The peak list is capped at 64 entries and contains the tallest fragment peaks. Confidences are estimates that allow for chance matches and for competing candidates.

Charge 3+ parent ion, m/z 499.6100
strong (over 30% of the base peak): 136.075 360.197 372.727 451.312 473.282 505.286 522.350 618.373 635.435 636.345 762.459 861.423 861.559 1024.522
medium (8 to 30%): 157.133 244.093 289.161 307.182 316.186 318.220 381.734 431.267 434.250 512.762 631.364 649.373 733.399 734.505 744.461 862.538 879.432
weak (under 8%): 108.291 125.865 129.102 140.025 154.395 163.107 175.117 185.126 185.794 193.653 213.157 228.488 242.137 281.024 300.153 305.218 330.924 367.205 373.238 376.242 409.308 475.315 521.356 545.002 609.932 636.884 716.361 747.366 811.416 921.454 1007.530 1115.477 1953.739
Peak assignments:
| m/z | ion |
|---|---|
| 360.197 | y4 |
| 473.282 | y5 |
| 136.075 | immonium Y |
| 505.286 | b2 |
| 636.345 | y6 |
| 861.423 | y8-H2O |
| 618.373 | b3 |
| 1024.522 | b6 |
| 289.161 | y3 |
| 434.250 | b1 |
| 733.399 | b4 |
| 879.432 | y8 |
| 244.093 | DQ internal |
| 157.133 | AL-CO internal |
| 175.117 | y1 |
| 300.153 | ALD internal |
| 185.126 | AL internal |
| 747.366 | y7-NH3 |
Candidates: {"[+304.2054]-EALDQYLAGGR": "fairly confident"}
Modified residues: an iTRAQ 8-plex tag on the N-terminus
Molecular formula: C58[13C]7H105N18[15N]O21
Calculated mass: 1495.7938 Da
Precursor mass error: +9.6 ppm
Share of listed intensity explained: 46%
Backbone bonds with an ion: 9 of 10
Neutral mass: 1495.808 Da
Order taken from the database: none

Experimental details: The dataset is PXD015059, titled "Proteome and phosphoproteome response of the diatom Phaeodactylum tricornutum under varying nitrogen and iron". The sample was obtained from Phaeodactylum tricornutum. The sample: material: cells. The proteins underwent trypsin digestion. Measured on LTQ Orbitrap Velos.